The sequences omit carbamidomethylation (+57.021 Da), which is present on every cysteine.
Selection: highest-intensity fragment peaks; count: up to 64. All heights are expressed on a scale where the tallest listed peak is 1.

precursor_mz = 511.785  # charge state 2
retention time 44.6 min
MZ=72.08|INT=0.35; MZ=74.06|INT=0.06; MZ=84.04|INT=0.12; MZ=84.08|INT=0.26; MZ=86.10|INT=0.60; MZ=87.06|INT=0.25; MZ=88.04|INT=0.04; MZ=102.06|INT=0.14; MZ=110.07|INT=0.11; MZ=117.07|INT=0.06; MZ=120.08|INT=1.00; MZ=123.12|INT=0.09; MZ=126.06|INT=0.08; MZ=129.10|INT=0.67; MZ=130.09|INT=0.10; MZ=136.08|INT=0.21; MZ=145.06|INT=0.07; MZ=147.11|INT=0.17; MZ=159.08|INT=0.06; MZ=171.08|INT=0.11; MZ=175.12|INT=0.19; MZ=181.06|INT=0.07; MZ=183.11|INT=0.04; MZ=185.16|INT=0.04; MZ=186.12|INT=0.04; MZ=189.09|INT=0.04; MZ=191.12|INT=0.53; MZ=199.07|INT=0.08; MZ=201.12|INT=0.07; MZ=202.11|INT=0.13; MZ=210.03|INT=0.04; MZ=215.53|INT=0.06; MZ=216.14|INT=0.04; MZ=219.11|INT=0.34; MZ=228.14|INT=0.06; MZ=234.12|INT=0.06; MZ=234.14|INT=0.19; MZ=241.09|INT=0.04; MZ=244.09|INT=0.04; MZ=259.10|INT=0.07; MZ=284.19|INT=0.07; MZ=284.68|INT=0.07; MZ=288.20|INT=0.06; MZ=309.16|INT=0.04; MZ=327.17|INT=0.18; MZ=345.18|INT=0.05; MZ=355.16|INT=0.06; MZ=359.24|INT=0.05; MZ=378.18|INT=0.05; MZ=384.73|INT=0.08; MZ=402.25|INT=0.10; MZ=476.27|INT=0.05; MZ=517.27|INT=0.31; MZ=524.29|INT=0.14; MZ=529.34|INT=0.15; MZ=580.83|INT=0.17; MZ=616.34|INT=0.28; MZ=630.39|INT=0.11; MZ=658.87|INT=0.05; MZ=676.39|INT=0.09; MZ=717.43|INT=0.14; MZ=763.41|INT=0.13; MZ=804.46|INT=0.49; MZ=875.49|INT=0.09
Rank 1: FASSTGLAIR
Assignment confidence: 0.99
Calculated mass: 1021.5556 Da | Share of listed intensity explained: 39% | Observed mass: 1021.555 Da | Order taken from the database: G6-L7
Peak identities:
ion	m/z
T immonium	74.06
L/I immonium	86.10
F immonium	120.08
y(1)	175.12
a(2)	191.12
b(2)	219.11
y(2)	288.20
y(3)	359.24
y(5)	529.34
y(6)	630.39
y(7)	717.43
y(8)	804.46
y(9)	875.49
Looks chimeric with: GSNFVDNLR, 2+, precursor 511.26. Ions: b(2) 145.06, b(3) 259.10, y(3) 402.25, y(4) 517.27, y(5) 616.34, y(6) 763.41

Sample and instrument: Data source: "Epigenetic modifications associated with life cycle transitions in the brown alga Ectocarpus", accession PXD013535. Organism(s): Ectocarpus siliculosus. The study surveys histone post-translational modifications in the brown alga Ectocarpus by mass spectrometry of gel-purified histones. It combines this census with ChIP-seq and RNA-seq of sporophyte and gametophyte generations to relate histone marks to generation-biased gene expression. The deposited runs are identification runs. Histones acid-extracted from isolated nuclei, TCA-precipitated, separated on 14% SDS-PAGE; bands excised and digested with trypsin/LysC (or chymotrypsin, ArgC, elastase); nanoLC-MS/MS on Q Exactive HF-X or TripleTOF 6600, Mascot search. Recorded for this sample: strain: Ec32; material: histones from isolated nuclei; extract: acid-extracted histones, SDS-PAGE gel band, protease digest. The proteins had been digested by trypsin. Fragmentation: HCD; instrument: Q Exactive HF-X.